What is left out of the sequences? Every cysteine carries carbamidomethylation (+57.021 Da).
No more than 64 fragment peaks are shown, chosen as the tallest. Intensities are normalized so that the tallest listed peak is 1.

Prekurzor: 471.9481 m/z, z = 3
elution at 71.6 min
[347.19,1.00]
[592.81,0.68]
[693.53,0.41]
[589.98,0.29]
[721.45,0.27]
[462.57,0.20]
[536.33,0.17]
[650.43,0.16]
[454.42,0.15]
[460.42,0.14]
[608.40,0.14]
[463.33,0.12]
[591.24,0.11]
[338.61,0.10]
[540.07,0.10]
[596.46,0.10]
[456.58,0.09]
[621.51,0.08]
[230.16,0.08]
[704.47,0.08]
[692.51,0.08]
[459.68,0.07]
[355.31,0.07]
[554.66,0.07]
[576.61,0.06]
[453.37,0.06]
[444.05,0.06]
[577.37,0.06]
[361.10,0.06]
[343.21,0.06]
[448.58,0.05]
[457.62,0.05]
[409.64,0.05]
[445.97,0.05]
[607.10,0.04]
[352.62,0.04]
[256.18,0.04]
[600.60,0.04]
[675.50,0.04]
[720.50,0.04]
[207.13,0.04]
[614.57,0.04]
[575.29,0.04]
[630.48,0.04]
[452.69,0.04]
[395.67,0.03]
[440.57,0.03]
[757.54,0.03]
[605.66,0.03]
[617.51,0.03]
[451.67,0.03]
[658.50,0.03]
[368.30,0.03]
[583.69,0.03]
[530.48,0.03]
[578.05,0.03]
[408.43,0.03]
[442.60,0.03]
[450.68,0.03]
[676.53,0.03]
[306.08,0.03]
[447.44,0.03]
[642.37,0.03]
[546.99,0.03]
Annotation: {"b2": 230.16, "y2": 256.18, "b3": 343.21, "y6²⁺": 347.19, "y3": 355.31, "y9²⁺": 536.33, "y10²⁺": 592.81, "y5": 596.46, "b5": 608.40, "b11-H2O²⁺": 621.51, "y11²⁺": 650.43, "y6": 693.53, "b6": 721.45}
Peptide call: NDLK[+8.0142]EIPQLVTK[+8.0142] (confident)
Molecular formula: C50[13C]12H108N12[15N]4O20
Calculated mass: 1412.8210 Da
Precursor mass error: +1.1 ppm
Backbone bonds with an ion: 8 of 11
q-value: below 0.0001
Residues whose order the peaks leave open: K4-E5, Q8-L9, T11-K12

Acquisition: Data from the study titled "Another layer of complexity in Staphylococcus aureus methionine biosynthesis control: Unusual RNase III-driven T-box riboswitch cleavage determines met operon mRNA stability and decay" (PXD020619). Sample from Staphylococcus aureus subsp. aureus str. Newman. Proteolytic enzyme: trypsin. Peptide fragmentation: CID. Fragment masses are of low resolution, good to about 0.5 m/z.